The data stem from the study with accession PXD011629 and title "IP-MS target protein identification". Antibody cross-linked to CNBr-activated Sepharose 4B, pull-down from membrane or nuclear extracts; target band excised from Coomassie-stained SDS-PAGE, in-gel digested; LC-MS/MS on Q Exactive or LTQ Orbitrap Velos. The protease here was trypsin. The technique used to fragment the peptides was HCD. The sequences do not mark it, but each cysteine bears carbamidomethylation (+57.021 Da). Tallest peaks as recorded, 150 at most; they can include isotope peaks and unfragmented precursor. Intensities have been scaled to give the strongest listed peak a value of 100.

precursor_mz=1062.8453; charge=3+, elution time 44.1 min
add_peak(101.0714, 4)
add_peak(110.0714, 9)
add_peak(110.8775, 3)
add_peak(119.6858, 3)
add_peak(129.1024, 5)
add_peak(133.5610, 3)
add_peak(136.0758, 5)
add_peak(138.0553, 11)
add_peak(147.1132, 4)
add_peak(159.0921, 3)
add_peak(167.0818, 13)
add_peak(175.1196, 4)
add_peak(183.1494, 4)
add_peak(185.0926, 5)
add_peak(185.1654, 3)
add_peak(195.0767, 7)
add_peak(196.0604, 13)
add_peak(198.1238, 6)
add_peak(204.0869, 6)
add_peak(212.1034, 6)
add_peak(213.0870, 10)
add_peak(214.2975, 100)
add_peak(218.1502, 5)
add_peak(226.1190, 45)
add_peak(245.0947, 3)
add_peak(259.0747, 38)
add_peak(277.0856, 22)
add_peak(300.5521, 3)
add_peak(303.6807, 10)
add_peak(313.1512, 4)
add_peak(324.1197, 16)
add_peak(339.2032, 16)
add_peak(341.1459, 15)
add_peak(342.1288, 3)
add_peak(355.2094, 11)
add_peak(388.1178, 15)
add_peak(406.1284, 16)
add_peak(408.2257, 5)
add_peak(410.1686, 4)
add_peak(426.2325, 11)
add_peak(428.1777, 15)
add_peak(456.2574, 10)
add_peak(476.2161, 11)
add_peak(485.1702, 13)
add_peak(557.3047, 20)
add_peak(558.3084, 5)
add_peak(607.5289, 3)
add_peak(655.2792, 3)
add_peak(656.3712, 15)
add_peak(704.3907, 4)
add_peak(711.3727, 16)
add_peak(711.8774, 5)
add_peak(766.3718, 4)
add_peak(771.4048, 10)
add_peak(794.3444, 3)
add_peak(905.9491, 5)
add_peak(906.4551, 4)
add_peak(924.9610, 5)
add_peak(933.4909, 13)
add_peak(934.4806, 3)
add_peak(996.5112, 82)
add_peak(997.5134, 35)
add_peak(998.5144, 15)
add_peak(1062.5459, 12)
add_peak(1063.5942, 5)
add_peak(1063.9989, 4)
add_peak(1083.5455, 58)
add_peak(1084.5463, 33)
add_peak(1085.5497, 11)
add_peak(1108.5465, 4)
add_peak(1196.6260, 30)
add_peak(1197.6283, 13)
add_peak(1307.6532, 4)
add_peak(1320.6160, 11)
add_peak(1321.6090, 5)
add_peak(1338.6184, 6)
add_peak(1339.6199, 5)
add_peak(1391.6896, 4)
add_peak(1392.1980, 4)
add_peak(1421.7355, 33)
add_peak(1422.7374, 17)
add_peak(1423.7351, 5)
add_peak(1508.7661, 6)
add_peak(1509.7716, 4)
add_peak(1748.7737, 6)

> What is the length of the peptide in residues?
28 residues.

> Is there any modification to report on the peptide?
The answer is yes: oxidation on M2.

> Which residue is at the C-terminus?
Lysine, written K.

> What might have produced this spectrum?
EM(ox)EPLGWIHTQPNESPQLSPQDVTTHAK
Match confidence: almost certain, 99%

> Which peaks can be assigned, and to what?
immonium Q	101.0714
immonium H	110.0714
y_1-H2O+	129.1024
y_1+	147.1132
immonium W	159.0921
int. SP-H2O	167.0818
int. SP	185.0926
int. QP-CO	198.1238
int. PN	212.1034
b_2-CH4SO+	213.0870
y_2+	218.1502
int. QP	226.1190
b_2-H2O+	259.0747
b_2+	277.0856
int. SPQ	313.1512
int. PQL	339.2032
int. PNE	341.1459
b_3-CH4SO+	342.1288
y_3+	355.2094
b_3-H2O+	388.1178
b_3+	406.1284
int. SPQL	426.2325
int. PNES	428.1777
y_4+	456.2574
b_4-H2O+	485.1702
y_5+	557.3047
y_5+ isotope	558.3084
b_6-H2O+	655.2792
y_6+	656.3712
int. PLGWIH	704.3907
y_13++	711.3727
y_13++ isotope	711.8774
y_7+	771.4048
y_17++	924.9610
y_9+	996.5112
y_9+ isotope	997.5134
y_9+ 2nd isotope	998.5144
y_10+	1083.5455
y_10+ isotope	1084.5463
y_10+ 2nd isotope	1085.5497
y_11+	1196.6260
y_11+ isotope	1197.6283
y_12-NH3+	1307.6532
b_11-H2O+	1320.6160
b_11-H2O+ isotope	1321.6090
b_11+	1338.6184
b_11+ isotope	1339.6199
y_13+	1421.7355
y_13+ isotope	1422.7374
y_13+ 2nd isotope	1423.7351
y_14+	1508.7661
y_14+ isotope	1509.7716
b_15-NH3+	1748.7737

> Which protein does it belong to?
Pre-mRNA-processing-splicing factor 8 (PRPF8, Q6P2Q9, Homo sapiens), residues 2171 to 2198; number of other genes with the same peptide: 1.

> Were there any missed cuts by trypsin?
None present.

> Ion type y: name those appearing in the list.
y1, y2, y3, y4, y5, y6, y7, y9, y10, y11, y13, y14 and y17.